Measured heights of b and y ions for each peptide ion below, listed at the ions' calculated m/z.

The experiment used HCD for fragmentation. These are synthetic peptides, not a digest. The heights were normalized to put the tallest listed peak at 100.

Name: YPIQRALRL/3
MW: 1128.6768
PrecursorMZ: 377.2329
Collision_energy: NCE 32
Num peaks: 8
132.10 2 y1
288.20 2 y2
314.72 1 y5^2+
378.75 63 y6^2+
401.29 1 y3
435.29 68 y7^2+
472.32 6 y4
483.81 100 y8^2+

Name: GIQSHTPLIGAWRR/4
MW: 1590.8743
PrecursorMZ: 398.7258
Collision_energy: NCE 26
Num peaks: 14
171.11 22 b2
175.12 18 y1
323.18 10 y5^2+
323.53 4 y8^3+
379.72 10 y6^2+
402.90 24 y10^3+
431.91 18 y11^3+
436.27 8 y7^2+
474.60 12 y12^3+
484.79 100 y8^2+
535.32 56 y9^2+
603.85 28 y10^2+
645.36 4 y5
647.36 8 y11^2+

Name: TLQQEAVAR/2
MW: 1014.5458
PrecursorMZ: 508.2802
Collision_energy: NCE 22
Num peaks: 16
175.12 5 y1
215.14 40 b2
246.16 22 y2
343.20 17 b3
345.22 9 y3
401.21 100 y7^2+
416.26 18 y4
457.76 10 y8^2+
471.26 6 b4
545.30 22 y5
600.30 6 b5
671.34 3 b6
673.36 49 y6
770.40 4 b7
801.42 64 y7
841.44 1 b8

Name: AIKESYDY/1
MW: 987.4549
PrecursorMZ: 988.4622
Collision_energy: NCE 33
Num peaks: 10
185.13 10 b2
297.11 14 y2
313.22 20 b3
442.27 100 b4
460.17 4 y3
529.30 38 b5
692.36 22 b6
804.34 72 y6
807.39 24 b7
917.43 6 y7

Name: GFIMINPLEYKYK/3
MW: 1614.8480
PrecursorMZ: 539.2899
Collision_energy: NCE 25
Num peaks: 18
147.11 5 y1
205.10 32 b2
310.18 2 y2
318.18 16 b3
438.27 2 y3
449.22 4 b4
470.76 12 y7^2+
527.78 30 y8^2+
562.31 1 b5
584.32 40 y9^2+
601.33 6 y4
649.84 100 y10^2+
706.39 98 y11^2+
730.38 10 y5
843.46 3 y6
940.51 35 y7
1054.56 19 y8
1167.64 9 y9